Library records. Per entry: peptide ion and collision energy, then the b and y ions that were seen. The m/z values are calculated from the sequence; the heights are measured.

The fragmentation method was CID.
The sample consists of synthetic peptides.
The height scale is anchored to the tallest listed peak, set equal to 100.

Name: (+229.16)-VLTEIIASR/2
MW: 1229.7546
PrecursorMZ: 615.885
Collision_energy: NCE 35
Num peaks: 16
175.119 4 y1
262.151 2 y2
329.239 53 b1
333.188 6 y3
442.323 30 b2
446.272 11 y4
543.370 17 b3
559.356 58 y5
672.413 64 b4
688.399 13 y6
785.497 69 b5
789.446 48 y7
898.581 45 b6
902.531 100 y8
969.618 31 b7
1056.650 20 b8

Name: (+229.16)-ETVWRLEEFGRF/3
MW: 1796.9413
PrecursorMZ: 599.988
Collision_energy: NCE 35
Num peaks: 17
359.213 8 b1
379.209 17 y3
451.258 42 b5(2+)
460.260 17 b2
507.800 17 b6(2+)
526.277 50 y4
527.277 33 y8(2+)
559.329 50 b3
572.322 100 b7(2+)
636.843 100 b8(2+)
655.320 33 y5
710.377 50 b9(2+)
720.375 50 y11(2+)
738.888 50 b10(2+)
745.408 8 b4
784.362 33 y6
897.446 25 y7

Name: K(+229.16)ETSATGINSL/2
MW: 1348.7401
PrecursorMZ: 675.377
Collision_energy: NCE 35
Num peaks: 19
219.134 1 y2
333.177 13 y3
424.240 1 b6(2+)
446.261 2 y4
452.750 4 b7(2+)
487.308 7 b2
503.282 6 y5
509.293 13 b8(2+)
566.314 24 b9(2+)
588.355 10 b3
604.330 16 y6
609.830 100 b10(2+)
746.425 23 b5
762.399 2 y8
847.472 19 b6
863.447 3 y9
904.494 8 b7
1017.578 49 b8
1131.621 1 b9

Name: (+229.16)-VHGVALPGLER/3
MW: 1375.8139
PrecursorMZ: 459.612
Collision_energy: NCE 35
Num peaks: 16
233.652 3 b2(2+)
262.163 6 b3(2+)
286.164 31 y5(2+)
311.697 21 b4(2+)
342.706 4 y6(2+)
347.216 100 b5(2+)
403.758 51 b6(2+)
466.298 3 b2
474.267 5 y4
523.319 4 b3
571.320 69 y5
622.387 2 b4
684.404 5 y6
693.424 7 b5
755.441 10 y7
806.509 9 b6

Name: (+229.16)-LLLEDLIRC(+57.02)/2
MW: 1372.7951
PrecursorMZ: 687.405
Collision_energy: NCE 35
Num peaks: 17
335.150 2 y2
343.254 19 b1
448.234 3 y3
456.338 22 b2
516.281 1 y8(2+)
561.318 92 y4
569.422 18 b3
598.384 63 b8(2+)
676.345 14 y5
698.465 14 b4
805.387 10 y6
813.492 100 b5
918.471 19 y7
926.576 18 b6
1031.555 34 y8
1039.660 16 b7
1195.761 1 b8

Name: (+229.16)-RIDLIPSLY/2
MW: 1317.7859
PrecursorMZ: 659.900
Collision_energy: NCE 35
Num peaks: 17
295.165 13 y2
364.237 9 b4(2+)
382.197 2 y3
386.271 3 b1
420.779 24 b5(2+)
469.305 15 b6(2+)
479.250 53 y4
499.355 7 b2
512.821 42 b7(2+)
569.363 40 b8(2+)
592.334 5 y5
614.382 32 b3
705.418 2 y6
727.466 25 b4
840.550 100 b5
1024.635 12 b7
1137.719 4 b8

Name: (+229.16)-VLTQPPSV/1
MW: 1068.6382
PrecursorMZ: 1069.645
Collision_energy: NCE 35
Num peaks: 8
329.239 4 b1
399.224 7 y4
442.323 11 b2
543.370 15 b3
671.429 100 b4
741.414 2 y7
768.482 6 b5
952.567 7 b7

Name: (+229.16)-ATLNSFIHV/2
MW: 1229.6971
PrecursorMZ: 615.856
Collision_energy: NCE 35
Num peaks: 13
255.145 27 y2
301.207 1 b1
358.690 1 y6(2+)
368.229 4 y3
402.255 1 b2
415.232 1 y7(2+)
515.339 3 b3
557.316 78 b8(2+)
629.382 3 b4
716.414 8 b5
863.482 33 b6
930.504 1 y8
976.567 100 b7

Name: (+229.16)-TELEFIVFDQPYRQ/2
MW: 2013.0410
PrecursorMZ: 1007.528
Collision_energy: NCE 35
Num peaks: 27
303.178 4 y2
331.218 4 b1
460.260 16 b2
466.241 2 y3
563.294 18 y4
573.345 13 b3
656.838 10 y10(2+)
691.352 100 y5
702.387 38 b4
721.359 2 y11(2+)
806.379 11 y6
842.422 6 y13(2+)
849.456 39 b5
934.493 80 b13(2+)
953.448 20 y7
962.540 45 b6
1052.516 19 y8
1061.608 34 b7
1165.600 10 y9
1208.676 11 b8
1312.668 15 y10
1323.703 96 b9
1441.711 9 y11
1451.762 9 b10
1554.795 10 y12
1683.838 3 y13
1711.878 2 b12

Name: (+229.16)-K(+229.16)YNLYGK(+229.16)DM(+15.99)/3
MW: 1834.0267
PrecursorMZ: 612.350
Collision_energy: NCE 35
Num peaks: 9
294.218 10 b1(2+)
375.749 20 b2(2+)
432.771 50 b3(2+)
489.313 100 b4(2+)
570.845 60 b5(2+)
599.355 20 b6(2+)
695.360 30 y4
835.498 10 b8(2+)
858.423 20 y5

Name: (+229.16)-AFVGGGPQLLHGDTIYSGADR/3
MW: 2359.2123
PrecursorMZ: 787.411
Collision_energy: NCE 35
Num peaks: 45
301.207 11 b1
361.183 2 y3
391.196 1 y7(2+)
418.204 6 y4
441.719 1 y8(2+)
448.276 9 b2
499.233 2 y9(2+)
505.237 12 y5
547.344 14 b3
596.273 76 y11(2+)
604.366 14 b4
652.815 12 y12(2+)
653.877 35 b11(2+)
661.387 22 b5
668.300 27 y6
682.388 26 b12(2+)
709.357 15 y13(2+)
718.409 72 b6
739.901 50 b13(2+)
773.386 13 y14(2+)
781.384 12 y7
790.425 3 b14(2+)
815.461 3 b7
821.913 2 y15(2+)
846.967 15 b15(2+)
850.424 5 y16(2+)
878.934 9 y17(2+)
882.432 26 y8
907.445 13 y18(2+)
928.499 13 b16(2+)
943.520 40 b8
956.979 7 y19(2+)
972.015 9 b17(2+)
997.458 27 y9
1000.526 4 b18(2+)
1030.513 5 y20(2+)
1036.044 8 b19(2+)
1054.480 100 y10
1056.604 40 b9
1093.558 49 b20(2+)
1169.688 62 b10
1191.539 67 y11
1304.623 12 y12
1306.747 6 b11
1417.707 8 y13